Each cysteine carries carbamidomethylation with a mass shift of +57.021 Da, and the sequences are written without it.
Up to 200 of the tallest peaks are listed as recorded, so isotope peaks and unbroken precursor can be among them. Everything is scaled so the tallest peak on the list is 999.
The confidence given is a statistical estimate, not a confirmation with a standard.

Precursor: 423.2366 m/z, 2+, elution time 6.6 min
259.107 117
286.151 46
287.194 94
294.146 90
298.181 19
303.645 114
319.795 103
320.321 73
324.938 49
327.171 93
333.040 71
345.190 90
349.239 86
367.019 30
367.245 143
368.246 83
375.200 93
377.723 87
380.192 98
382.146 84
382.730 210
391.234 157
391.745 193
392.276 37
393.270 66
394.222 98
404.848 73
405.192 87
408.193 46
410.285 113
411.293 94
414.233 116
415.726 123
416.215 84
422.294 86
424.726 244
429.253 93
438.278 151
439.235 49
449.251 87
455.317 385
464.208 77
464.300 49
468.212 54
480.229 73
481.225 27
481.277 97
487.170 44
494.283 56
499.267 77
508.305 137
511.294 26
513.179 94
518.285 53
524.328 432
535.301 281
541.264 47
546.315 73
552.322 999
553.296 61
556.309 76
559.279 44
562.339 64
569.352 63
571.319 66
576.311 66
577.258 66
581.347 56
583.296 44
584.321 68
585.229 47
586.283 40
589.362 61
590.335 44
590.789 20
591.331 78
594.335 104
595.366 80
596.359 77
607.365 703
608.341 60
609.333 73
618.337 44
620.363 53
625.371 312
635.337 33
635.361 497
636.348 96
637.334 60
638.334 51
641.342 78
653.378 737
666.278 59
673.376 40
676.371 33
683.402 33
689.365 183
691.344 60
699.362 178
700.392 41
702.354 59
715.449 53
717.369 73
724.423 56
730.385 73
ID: RPLANM(ox)K [95%]
Modifications: oxidation on M6
Precursor mass error: -0.3 ppm
Explained intensity: 31%
Cleavages seen: 5 of 6
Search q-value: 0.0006
Protein match: Multicopper oxidase PcoA (CCNA_01015, A0A0H3C598)
Location: 354-360
Residues whose order the peaks leave open: P2-L3
Annotated peaks:
294.15	y2
345.19	y6^2+
349.24	b3-H2O
367.25	b3
408.19	y3
410.29	a4
414.23	prec-H2O^2+
438.28	b4
524.33	a5
535.30	b5-NH3
552.32	b5
625.37	y6-CH4SO
635.36	b6-CH4SO
689.37	y6
699.36	b6

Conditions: The sample under study is from Caulobacter vibrioides NA1000. Experimental condition: strain: NA1000; medium: PYE. The sample was digested using trypsin. The mass spectrometer used for acquisition was timsTOF Pro.